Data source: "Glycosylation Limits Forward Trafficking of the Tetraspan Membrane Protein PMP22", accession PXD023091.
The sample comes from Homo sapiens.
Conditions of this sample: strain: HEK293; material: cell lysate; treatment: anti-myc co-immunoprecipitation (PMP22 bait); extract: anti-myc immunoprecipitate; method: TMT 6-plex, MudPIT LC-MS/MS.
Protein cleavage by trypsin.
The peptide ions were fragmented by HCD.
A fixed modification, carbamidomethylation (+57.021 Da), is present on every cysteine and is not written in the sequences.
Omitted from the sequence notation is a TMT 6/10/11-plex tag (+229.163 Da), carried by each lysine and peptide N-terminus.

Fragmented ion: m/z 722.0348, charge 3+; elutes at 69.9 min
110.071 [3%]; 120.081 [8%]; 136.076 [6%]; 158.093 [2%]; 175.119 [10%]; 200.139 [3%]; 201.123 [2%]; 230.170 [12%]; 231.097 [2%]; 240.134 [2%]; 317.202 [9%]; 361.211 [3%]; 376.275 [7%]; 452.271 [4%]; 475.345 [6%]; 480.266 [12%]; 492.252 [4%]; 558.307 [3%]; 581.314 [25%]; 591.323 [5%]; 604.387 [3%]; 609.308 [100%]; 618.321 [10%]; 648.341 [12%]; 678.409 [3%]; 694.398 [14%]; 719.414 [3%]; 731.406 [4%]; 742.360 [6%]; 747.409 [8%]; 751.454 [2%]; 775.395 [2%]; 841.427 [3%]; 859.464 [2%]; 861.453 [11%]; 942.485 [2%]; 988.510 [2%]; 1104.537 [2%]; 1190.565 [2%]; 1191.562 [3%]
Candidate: MMVGVNISDEQLGSIADR 99%
Modified residues: only the fixed ones
Elemental formula: C87[13C]4H155N24[15N]O31S2
Calculated monoisotopic mass: 2163.0867 Da
Precursor error: -1.9 ppm
Intensity explained: 29%
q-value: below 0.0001
Protein: Calcineurin B homologous protein 1 (CHP1, Q99653)
Residues: 141-158
Species: Homo sapiens
What each peak is:
ion	m/z
y1	175.119
y6	618.321
y7	731.406
y8	859.464
y9	988.510
y11	1190.565
b1	361.211
b2	492.252
b3	591.323
b4	648.341
b5	747.409
b6	861.453
y1-NH3	158.093
a5	719.414
intact tag	230.170
y11+i	1191.562